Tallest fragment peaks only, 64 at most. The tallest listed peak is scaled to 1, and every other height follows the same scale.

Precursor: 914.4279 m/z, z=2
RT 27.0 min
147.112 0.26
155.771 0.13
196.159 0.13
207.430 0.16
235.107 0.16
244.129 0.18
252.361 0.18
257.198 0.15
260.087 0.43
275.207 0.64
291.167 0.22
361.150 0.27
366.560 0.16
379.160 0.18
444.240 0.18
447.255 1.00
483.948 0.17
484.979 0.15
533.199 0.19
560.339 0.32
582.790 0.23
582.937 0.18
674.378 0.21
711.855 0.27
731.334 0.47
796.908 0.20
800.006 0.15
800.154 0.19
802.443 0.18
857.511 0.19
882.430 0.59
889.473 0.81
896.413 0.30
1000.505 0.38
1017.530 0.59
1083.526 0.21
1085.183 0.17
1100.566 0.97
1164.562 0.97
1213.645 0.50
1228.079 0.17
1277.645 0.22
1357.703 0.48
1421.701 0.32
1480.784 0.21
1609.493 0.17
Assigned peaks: 147.112: y1; 275.207: y2; 447.255: y4; 560.339: y5; 674.378: y6; 802.443: y7; 889.473: y8; 1017.530: y9; 1164.562: y10; 582.790: y10(2+); 1277.645: y11; 1421.701: y13; 260.087: b3; 257.198: y2-H2O; 1000.505: y9-NH3; 1100.566: y10-CH4SO; 1213.645: y11-CH4SO; 1357.703: y13-CH4SO; 533.199: b6-H2O; 882.430: prec-CH4SO(2+); 235.107: internal SF; 244.129: internal DK; 379.160: internal SFGS
Leading candidate: GDSFGSIM(ox)QSQNIGDKK
Estimated confidence: 0.99
Mods: oxidation on M8 | Formula: C75H122N22O29S | Monoisotopic mass: 1826.8469 Da | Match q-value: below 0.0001

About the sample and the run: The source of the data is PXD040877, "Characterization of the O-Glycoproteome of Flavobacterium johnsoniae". The sample analysed here came from Flavobacterium johnsoniae UW101. Protease for the digest: trypsin. Run on Orbitrap Fusion Lumos.